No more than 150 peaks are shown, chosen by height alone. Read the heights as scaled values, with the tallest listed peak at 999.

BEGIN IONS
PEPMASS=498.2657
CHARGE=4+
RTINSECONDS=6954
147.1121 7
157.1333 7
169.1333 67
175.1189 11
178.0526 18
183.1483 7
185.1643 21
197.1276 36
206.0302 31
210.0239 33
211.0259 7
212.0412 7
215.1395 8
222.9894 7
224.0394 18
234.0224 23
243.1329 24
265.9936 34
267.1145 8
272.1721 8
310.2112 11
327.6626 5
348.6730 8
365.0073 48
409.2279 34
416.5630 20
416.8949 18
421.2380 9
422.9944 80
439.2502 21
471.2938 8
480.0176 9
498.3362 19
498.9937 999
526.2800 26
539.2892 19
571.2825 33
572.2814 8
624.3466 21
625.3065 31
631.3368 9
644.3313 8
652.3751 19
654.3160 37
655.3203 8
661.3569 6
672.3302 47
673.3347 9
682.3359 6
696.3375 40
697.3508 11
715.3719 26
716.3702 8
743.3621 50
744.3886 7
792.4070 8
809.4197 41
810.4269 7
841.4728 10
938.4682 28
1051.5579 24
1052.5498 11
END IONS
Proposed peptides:
1. ERLGDTAPVLELATDHPR (0.99)
Chemical formula: C85H140N26O29
Theoretical neutral mass: 1989.0280 Da
Share of listed intensity explained: 32%
Bond coverage: 11 of 17
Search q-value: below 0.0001
Organism: Pseudomonas aeruginosa
Observed mass: 1989.034 Da
Explained peaks:
169.1333 → internal PV-CO
743.3621 → b7+
672.3302 → b6+
809.4197 → y7+
696.3375 → y6+
654.3160 → b6-H2O+
197.1276 → internal PV
409.2279 → y3+
571.2825 → b5+
625.3065 → y5+
938.4682 → y8+
526.2800 → y9++
715.3719 → a7+
243.1329 → internal LE
1051.5579 → y9+
624.3466 → y11++
416.5630 → y11+++
416.8949 → y11+++ 13C
175.1189 → y1+
310.2112 → internal PVL
673.3347 → b6+ 13C
655.3203 → b6-H2O+ 13C
716.3702 → a7+ 13C
215.1395 → internal LE-CO
572.2814 → b5+ 13C
348.6730 → y6++
792.4070 → y7-NH3+
272.1721 → y2+
644.3313 → a6+
810.4269 → y7+ 13C
327.6626 → b6-H2O++

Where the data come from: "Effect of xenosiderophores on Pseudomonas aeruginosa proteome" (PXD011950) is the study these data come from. The sample analysed here came from Pseudomonas aeruginosa PAO1. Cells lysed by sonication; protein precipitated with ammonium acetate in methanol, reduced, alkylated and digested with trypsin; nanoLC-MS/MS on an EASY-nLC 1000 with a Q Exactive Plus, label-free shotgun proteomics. The sample: strain: PAO1; material: cell lysate; medium: iron-starvation medium. The digest was prepared with trypsin.